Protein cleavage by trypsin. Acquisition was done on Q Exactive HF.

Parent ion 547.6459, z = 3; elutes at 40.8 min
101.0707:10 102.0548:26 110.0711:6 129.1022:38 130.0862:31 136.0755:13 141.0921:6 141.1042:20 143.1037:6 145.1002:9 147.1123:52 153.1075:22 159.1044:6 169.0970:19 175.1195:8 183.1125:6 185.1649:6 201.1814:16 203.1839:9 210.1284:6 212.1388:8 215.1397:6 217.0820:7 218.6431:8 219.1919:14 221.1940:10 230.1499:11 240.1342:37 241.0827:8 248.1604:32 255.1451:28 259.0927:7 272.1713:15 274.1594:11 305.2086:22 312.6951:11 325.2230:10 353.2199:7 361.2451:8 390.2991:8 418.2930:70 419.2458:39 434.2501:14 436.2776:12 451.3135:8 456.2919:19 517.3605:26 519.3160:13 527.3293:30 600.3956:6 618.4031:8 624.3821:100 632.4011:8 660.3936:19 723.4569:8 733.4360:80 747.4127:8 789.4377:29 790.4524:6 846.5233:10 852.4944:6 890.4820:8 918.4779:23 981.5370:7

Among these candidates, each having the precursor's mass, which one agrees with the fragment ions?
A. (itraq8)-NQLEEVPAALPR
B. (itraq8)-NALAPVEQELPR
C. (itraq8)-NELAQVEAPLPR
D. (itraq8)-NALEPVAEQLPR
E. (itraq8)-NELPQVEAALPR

Answer: A
b and y ions matched to peaks: 12 for A, 2 for B, 2 for C, 2 for D and 4 for E.

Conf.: 0.99
Fragment assignments:
175.12,y1
272.17,y2
456.29,y4
527.33,y5
624.38,y6
312.70,y6 2+
723.46,y7
852.49,y8
981.54,y9
660.39,b3
789.44,b4
918.48,b5
255.15,y2-NH3
519.32,a2
632.40,a3
890.48,a5
240.13,PAA internal
353.22,PAAL internal
101.07,immonium Q
102.05,immonium E